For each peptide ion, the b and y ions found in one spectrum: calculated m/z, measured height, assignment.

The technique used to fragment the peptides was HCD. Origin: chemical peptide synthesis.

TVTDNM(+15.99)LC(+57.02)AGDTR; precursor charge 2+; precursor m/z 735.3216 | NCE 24
175.119 4 y1+
201.123 37 b2+
276.167 31 y2+
302.171 10 b3+
391.194 5 y3+
417.198 4 b4+
448.215 20 y4+
470.205 1 y8++
519.252 26 y5+
527.226 16 y9++
531.241 3 b5+
584.740 4 y10++
635.264 100 y11++
678.276 7 b6+
679.283 42 y6+
684.798 5 y12++
791.360 5 b7+
792.367 33 y7+
939.402 12 y8+
951.391 2 b8+
1022.428 2 b9+
1053.445 15 y9+
1079.450 1 b10+
1168.472 19 y10+
1194.477 4 b11+
1269.520 45 y11+
1295.524 1 b12+

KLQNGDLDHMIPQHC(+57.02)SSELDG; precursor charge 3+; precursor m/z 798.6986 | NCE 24
191.066 20 y2+
304.150 14 y3+
511.257 57 b9++
576.777 79 b10++
633.319 100 b11++
656.336 9 b6+
687.295 7 y12++
814.404 15 b14++
884.447 14 b8+
894.419 9 b15++
1045.973 48 b18++
1102.515 16 b19++
1129.458 46 y10+
1242.542 12 y11+

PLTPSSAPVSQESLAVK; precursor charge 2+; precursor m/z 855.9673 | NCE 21
147.113 10 y1+
211.144 21 b2+
246.181 5 y2+
312.192 83 b3+
317.218 4 y3+
496.277 5 b5+
517.334 7 y5+
646.377 4 y6+
654.346 34 b7+
700.375 100 y14++
750.899 82 y15++
751.398 42 b8+
861.468 6 y8+
1057.589 51 y10+
1399.743 61 y14+
1500.790 7 y15+

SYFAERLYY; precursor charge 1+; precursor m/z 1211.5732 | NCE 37
182.081 2 y1+
251.103 100 b2+
345.145 10 y2+
398.171 91 b3+
469.208 32 b4+
598.251 9 b5+
614.330 25 y4+
743.372 4 y5+
754.352 52 b6+
814.409 6 y6+
867.436 7 b7+
961.478 4 y7+
1030.499 5 b8+
1124.541 2 y8+

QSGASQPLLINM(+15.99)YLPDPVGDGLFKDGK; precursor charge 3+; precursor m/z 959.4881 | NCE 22
204.134 20 y2+
216.098 75 b2+
273.119 9 b3+
319.161 8 y3+
344.156 34 b4+
431.188 27 b5+
447.256 11 y4+
468.743 7 y9++
559.247 33 b6+
566.803 62 y11++
594.325 5 y5+
672.843 68 y13++
729.385 18 y14++
764.430 24 y7+
769.384 6 b8+
810.917 5 y15++
882.468 17 b9+
884.435 8 y16++
936.479 20 y9+
941.456 25 y17++
997.998 18 y18++
1054.540 11 y19++
1109.595 31 b11+
1132.600 27 y11+
1159.609 100 y21++
1223.638 8 y22++
1331.183 8 y25++
1344.679 38 y13+

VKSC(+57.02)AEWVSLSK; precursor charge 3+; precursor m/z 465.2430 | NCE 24
147.113 7 y1+
228.171 6 b2+
234.145 17 y2+
267.168 7 y5++
273.639 3 b5++
338.160 8 b6++
347.229 10 y3+
360.208 12 y6++
431.200 16 b7++
434.261 100 y4+
480.734 2 b8++
533.329 62 y5+
546.270 13 b5+
647.827 14 y11++
675.313 39 b6+
719.409 56 y6+
848.451 10 y7+
861.392 35 b7+
919.488 2 y8+